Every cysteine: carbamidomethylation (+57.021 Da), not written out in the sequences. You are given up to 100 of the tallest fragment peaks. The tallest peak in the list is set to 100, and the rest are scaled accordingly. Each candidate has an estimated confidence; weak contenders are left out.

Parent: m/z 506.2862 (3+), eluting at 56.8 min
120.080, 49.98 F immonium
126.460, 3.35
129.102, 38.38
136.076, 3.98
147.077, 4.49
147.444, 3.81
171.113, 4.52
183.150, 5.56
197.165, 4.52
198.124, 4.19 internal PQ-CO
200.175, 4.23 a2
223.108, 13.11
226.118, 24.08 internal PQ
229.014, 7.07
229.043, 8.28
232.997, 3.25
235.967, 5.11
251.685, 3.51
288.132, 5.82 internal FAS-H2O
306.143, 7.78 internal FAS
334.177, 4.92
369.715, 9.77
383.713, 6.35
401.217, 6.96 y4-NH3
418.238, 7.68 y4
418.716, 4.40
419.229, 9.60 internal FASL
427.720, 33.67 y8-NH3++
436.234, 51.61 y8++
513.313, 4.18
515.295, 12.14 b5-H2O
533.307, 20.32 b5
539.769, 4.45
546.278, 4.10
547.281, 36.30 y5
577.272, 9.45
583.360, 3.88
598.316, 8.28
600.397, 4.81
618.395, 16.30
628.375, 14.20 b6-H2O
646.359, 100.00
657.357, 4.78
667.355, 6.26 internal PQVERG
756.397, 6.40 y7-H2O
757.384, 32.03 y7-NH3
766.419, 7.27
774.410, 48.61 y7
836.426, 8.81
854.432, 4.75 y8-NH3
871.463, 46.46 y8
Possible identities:
* KVFASLPQVERGVS - 0.90
Modified residues: none
Formula: C68H113N19O20
Error: -2.7 ppm
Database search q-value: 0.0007
Neutral mass: 1515.837 Da
Residues the ladder does not order: K1-S5, Q8-V9, R11-S14

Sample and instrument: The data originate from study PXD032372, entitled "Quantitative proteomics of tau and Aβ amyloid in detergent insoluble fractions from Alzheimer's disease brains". The sample was obtained from Homo sapiens. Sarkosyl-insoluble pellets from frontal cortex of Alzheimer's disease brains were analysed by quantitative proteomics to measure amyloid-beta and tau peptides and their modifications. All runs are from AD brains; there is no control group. Experimental condition: material: frontal cortex; clinical group: Alzheimer's disease. Protease for the digest: Lys-N. These are HCD spectra acquired on Orbitrap Eclipse.